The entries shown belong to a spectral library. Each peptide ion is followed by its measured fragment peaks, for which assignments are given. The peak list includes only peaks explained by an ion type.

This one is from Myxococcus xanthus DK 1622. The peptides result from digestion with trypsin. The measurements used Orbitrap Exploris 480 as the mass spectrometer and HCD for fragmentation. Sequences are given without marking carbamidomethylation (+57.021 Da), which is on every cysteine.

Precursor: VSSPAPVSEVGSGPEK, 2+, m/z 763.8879
256.1292 245 <b3-18>
268.1671 34 <internal APV>
274.1422 23 <b3>
343.1601 58 <internal SSPA>
371.1948 31 <b4>
414.2370 35 <a5>
424.2174 57 <b5-18>
430.2350 31 <y4>
442.2295 78 <b5>
534.2750 26 <y11-18^2>
543.2772 636 <y11^2>
574.2838 103 <y6>
578.7939 91 <y12^2>
627.3222 545 <y13^2>
661.8347 161 <y14-18^2>
670.8376 366 <y14^2>
673.3555 68 <y7>
802.3932 49 <y8>
889.4257 243 <y9>
988.4868 58 <y10>
1085.5474 1000 <y11>
1156.5867 136 <y12>
1253.6381 260 <y13>
1340.6735 58 <y14>
Probability: 0.99

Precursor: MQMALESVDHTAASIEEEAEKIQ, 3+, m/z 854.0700
260.1065 1000 <b2>
260.1610 96 <y2>
388.2552 257 <y3>
391.1457 277 <b3>
462.1859 125 <b4>
517.2995 110 <y4>
575.2683 79 <b5>
588.3349 195 <y5>
717.3701 204 <y6>
727.8288 163 <b14-18^2>
778.3899 70 <y14^2>
846.4233 307 <y7>
920.4346 115 <y17-17^2>
928.9476 115 <y17^2>
957.4465 95 <y8-18>
975.4648 380 <y8>
984.4677 93 <y18-18^2>
993.4653 244 <y18^2>
1022.4699 87 <b19^2>
1050.0195 187 <y19^2>
1085.5377 226 <y20^2>
1088.5259 71 <y9>
1142.0527 129 <y21-18^2>
1142.5370 156 <y21-17^2>
1151.0551 627 <y21^2>
1175.5753 112 <y10>
1207.5667 141 <b22^2>
1317.6650 142 <y12>
1385.6337 135 <b13>
1454.6470 96 <b14-18>
1472.6599 91 <b14>
Probability: 0.99

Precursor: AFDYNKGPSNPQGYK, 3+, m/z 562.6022
263.1017 84 <internal FD>
367.1968 91 <y3>
538.2790 172 <y10^2>
592.3069 264 <y5>
595.2994 113 <y11^2>
595.8002 143 <y11^2 iso1>
668.3228 91 <y12-17^2>
676.8351 300 <y12^2>
725.8295 128 <y13-17^2>
734.3472 1000 <y13^2>
807.8714 141 <y14^2>
890.4310 221 <y8>
947.4604 608 <y9>
Probability: 0.99